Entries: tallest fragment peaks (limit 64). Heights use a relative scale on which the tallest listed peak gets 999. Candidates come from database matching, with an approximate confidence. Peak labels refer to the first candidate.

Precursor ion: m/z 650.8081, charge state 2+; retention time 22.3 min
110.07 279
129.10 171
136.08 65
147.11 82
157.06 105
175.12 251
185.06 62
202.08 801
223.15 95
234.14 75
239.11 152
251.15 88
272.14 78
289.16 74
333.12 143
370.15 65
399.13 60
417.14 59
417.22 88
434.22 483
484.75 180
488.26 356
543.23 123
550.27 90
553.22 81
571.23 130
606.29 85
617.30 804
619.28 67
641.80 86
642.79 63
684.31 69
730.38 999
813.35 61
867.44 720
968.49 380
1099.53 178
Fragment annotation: {"imm H": 110.07, "y1": 175.12, "b2-17": 185.06, "b2": 202.08, "int(HL-28)": 223.15, "int(TH)": 239.11, "int(HL)": 251.15, "y2-17": 272.14, "y2": 289.16, "b3": 333.12, "int(MTH)": 370.15, "b4-17": 417.14, "y3": 417.22, "y7(2+)": 434.22, "y8(2+)": 484.75, "y4": 488.26, "a5": 543.23, "y9(2+)": 550.27, "b5-18": 553.22, "b5": 571.23, "y5": 617.30, "parent-18(2+)": 641.80, "b6": 684.31, "y6": 730.38, "b7": 813.35, "y7": 867.44, "y8": 968.49, "y9": 1099.53}
Putative peptide: SNMTHLEAQNR - 0.99
Modifications: none | Calculated monoisotopic mass: 1299.5990 Da | Intensity explained: 90% | Source protein: PDZ and LIM domain protein 1 (PDLIM1, O00151) | Residues: 59-69 | Species: Homo sapiens | Observed mass: 1299.602 Da | Order taken from the database: S1-N2

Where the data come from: Organism: Homo sapiens. Experimental condition: clinical group: histologically normal; time: adult; material: platelets; extract: SDS-PAGE gel protein fractionation; method: gel fractionation, LTQ Orbitrap Elite; fraction: 16. The peptide ions were fragmented by HCD.